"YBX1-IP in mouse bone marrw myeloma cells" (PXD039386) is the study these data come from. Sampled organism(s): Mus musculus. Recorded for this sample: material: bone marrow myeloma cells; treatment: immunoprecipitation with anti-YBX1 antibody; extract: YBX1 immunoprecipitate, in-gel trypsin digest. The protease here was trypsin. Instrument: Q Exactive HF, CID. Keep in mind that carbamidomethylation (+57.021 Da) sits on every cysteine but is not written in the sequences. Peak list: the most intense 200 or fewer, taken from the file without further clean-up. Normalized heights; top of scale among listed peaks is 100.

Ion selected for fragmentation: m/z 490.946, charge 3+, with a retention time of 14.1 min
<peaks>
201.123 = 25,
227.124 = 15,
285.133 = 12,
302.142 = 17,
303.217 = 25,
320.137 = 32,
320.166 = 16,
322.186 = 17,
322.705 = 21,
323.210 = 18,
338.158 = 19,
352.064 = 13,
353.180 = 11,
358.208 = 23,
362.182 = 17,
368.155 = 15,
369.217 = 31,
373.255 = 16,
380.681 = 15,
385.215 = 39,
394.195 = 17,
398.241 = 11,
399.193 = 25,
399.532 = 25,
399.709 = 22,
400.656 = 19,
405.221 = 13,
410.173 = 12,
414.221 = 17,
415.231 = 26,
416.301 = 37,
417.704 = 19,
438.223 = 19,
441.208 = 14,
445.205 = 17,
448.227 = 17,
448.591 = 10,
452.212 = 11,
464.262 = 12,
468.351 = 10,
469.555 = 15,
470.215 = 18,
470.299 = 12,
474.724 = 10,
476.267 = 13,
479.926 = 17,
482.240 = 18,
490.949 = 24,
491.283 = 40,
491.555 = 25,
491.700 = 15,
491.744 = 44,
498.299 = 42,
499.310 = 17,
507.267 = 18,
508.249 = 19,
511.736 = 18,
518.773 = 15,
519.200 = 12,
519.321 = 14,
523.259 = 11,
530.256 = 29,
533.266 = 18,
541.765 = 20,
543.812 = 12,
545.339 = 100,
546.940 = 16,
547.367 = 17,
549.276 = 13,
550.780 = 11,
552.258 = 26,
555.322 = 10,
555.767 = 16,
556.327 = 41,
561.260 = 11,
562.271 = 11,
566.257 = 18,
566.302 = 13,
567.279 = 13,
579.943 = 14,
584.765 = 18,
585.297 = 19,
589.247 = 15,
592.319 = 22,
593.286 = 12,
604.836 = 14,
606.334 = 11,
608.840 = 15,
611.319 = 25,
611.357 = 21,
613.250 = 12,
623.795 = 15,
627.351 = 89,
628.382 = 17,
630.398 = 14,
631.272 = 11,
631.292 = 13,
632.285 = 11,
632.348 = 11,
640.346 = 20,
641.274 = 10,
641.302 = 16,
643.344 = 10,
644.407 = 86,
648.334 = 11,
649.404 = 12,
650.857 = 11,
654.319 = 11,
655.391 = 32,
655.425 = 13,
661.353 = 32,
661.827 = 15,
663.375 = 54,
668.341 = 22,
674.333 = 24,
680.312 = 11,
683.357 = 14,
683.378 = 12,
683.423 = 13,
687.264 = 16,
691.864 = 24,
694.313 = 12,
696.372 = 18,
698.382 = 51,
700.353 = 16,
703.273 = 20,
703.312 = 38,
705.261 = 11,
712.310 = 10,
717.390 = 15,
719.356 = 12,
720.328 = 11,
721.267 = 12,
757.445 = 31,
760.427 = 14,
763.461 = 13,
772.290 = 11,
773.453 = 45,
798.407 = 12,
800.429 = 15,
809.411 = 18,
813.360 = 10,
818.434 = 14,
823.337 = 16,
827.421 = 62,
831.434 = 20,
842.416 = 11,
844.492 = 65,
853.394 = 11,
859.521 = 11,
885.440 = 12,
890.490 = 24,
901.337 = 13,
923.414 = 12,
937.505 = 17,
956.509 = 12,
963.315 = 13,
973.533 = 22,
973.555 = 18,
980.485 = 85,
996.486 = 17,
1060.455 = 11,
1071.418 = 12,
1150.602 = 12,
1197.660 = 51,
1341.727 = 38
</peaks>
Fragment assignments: 545.339 y(4); 627.351 b(5); 644.407 y(5); 844.492 y(7); 827.421 b(7); 1197.660 y(10)-17; 698.382 b(6); 773.453 y(6); 498.299 b(4); 491.283 precursor^3 M+1; 385.215 b(3); 416.301 y(3); 303.217 y(2); 490.949 precursor^3; 973.533 y(8); 322.705 y(5)^2; 640.346 b(11)-17^2; 809.411 b(7)-18; 323.210 y(5)^2 M+1; 414.221 b(7)^2; 470.299 internal VELK; 956.509 y(8)-17; 543.812 y(9)^2; 1150.602 b(10)-18
Putative IDs:
1. KQQLEAEVELKR (0.99)
Molecular formula: C63H111N19O21
Monoisotopic mass: 1469.8202 Da
Matched intensity: 27%
Bonds covered: 8 of 11
Measured neutral mass: 1469.816 Da